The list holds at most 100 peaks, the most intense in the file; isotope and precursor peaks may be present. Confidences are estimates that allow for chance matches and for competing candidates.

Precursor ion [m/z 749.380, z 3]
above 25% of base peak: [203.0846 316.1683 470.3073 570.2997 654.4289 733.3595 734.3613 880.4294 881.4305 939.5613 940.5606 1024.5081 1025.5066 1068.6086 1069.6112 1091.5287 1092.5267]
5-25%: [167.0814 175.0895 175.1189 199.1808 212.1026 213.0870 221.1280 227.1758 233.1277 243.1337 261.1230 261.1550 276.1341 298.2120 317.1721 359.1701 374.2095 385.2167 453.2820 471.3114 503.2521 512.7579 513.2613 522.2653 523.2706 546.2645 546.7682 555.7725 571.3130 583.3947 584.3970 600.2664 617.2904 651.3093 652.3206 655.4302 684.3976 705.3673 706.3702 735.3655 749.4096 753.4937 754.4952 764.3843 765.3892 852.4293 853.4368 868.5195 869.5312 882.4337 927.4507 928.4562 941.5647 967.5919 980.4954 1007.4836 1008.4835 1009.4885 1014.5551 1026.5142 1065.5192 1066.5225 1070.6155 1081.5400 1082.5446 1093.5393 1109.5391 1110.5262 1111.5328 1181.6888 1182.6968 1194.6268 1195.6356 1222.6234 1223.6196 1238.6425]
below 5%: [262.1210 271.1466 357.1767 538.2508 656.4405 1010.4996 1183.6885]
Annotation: y_2 261.1550; y_4 522.2653; y_5 651.3093; y_6 764.3843; y_7 927.4507; y_8 1024.5081; y_8²⁺ 512.7579; y_10 1238.6425; b_3 385.2167; b_5 570.2997; b_6 733.3595; b_7 880.4294; b_8 1008.4835; b_9 1109.5391; b_10 1222.6234; y_8-NH3 1007.4836; b_9-H2O 1091.5287; b_9-H2O²⁺ 546.2645; a_6 705.3673; a_7 852.4293; a_8 980.4954; a_9 1081.5400; a_10 1194.6268; internal PY-CO 233.1277; internal LE 243.1337; internal PY 261.1230; internal FQ 276.1341; internal LEN 357.1767; internal LPY 374.2095; internal PYLE 503.2521; internal PYLEN 617.2904; y_8²⁺ iso1 513.2613; y_4 iso1 523.2706; b_9-H2O²⁺ iso1 546.7682; a_6 iso1 706.3702; b_6 iso1 734.3613; b_6 iso2 735.3655; y_6 iso1 765.3892; a_7 iso1 853.4368; b_7 iso1 881.4305; b_7 iso2 882.4337; y_7 iso1 928.4562; b_8 iso1 1009.4885; b_8 iso2 1010.4996; y_8 iso1 1025.5066; y_8 iso2 1026.5142; a_9 iso1 1082.5446; b_9-H2O iso1 1092.5267; b_9-H2O iso2 1093.5393; a_10 iso1 1195.6356; b_10 iso1 1223.6196
Hits: {"RLDANYFQTLPYLENFNK": "very high, 99%"}
Molecular formula: C104H152N26O30
Calculated monoisotopic mass: 2245.1168 Da
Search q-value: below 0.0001
Neutral mass: 2245.118 Da
Further peaks fit a co-eluting peptide: MALLEADVALPVVR [z=2] - y_1 175.1189; b_2 203.0846; b_3 316.1683; y_4 470.3073; y_5 583.3947; y_6 654.4289; y_7 753.4937; y_8 868.5195; y_9 939.5613; y_10 1068.6086; y_11 1181.6888

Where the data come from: Protease: trypsin. Data acquired on Q Exactive.